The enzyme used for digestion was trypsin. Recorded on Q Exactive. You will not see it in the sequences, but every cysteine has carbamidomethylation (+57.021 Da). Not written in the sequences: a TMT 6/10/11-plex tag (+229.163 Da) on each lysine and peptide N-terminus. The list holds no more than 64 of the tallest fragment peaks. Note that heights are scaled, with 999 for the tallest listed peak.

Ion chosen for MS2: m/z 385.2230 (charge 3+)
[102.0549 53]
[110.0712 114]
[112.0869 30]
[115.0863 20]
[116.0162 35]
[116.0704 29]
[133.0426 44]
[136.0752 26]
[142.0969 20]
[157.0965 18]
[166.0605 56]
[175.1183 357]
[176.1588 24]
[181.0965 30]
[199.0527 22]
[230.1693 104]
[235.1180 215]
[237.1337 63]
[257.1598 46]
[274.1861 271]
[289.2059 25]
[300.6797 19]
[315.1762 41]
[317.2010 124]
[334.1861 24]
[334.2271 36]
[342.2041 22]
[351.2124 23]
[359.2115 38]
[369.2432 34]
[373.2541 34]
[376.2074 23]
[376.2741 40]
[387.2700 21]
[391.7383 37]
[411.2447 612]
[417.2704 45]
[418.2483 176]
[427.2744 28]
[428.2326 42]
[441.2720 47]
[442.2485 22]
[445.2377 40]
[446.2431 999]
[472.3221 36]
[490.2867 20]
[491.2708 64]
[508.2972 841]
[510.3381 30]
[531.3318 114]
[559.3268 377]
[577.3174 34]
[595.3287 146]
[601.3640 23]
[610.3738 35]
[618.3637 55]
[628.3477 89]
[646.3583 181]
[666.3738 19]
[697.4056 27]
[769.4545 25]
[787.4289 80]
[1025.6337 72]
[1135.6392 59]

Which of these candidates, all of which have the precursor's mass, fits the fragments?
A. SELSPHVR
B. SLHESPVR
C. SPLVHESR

SELSPHVR, labeled A. Matched ions (b and y): 9 for A, 3 for B and 2 for C.

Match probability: 0.99
Annotation: 102.0549: imm E, 110.0712: imm H, 112.0869: imm R-NH3, 175.1183: y1, 230.1693: whole tag, 235.1180: int PH, 237.1337: int HV, 257.1598: y2-NH3, 274.1861: y2, 289.2059: a1, 317.2010: b1, 334.1861: int PHV, 411.2447: y3, 418.2483: a2, 428.2326: b2-H2O, 446.2431: b2, 490.2867: y4-H2O, 491.2708: y4-NH3, 508.2972: y4, 531.3318: a3, 559.3268: b3, 577.3174: y5-H2O, 595.3287: y5, 618.3637: a4, 628.3477: b4-H2O, 646.3583: b4